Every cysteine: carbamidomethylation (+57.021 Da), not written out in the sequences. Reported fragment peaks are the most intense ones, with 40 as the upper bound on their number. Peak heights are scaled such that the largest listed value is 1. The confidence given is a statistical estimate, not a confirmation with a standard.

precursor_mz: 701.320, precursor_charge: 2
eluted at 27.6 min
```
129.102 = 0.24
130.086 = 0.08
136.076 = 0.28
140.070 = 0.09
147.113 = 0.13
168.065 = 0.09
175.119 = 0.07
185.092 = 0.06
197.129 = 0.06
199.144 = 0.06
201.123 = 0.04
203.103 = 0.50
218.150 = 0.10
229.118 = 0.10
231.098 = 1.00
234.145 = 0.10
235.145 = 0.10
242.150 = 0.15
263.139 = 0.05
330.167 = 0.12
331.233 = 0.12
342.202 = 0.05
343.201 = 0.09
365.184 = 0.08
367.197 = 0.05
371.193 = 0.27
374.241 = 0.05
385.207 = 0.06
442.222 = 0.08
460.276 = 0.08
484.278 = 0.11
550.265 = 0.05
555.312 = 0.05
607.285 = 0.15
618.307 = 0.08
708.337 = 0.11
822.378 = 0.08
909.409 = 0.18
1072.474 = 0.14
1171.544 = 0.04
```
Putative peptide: TEVYSNTGGQMSK [0.99]
Mods: none | Elemental formula: C57H92N16O23S | Calculated mass: 1400.6242 Da | Cleavages seen: 9 of 12 | Organism: Treponema denticola | Stretches of unproven order: T1-E2, Y4-S5, G9-Q10
Fragment assignments: 129.102 y1-H2O+, 130.086 y1-NH3+, 136.076 imm Y, 147.113 y1+, 201.123 int. EV-CO, 203.103 a2+, 229.118 int. EV, 231.098 b2+, 234.145 y2+, 235.145 int. VY-CO, 263.139 int. VY, 330.167 b3+, 365.184 y3+, 550.265 y5+, 607.285 y6+, 708.337 y7+, 822.378 y8+, 1072.474 y10+, 1171.544 y11+

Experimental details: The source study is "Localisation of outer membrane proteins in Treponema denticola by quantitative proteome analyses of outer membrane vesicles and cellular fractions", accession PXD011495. Sample organism: Treponema denticola ATCC 35405. Sample details: strain: ATCC 35405. Protease: trypsin. What were the spectra measured on? Q Exactive.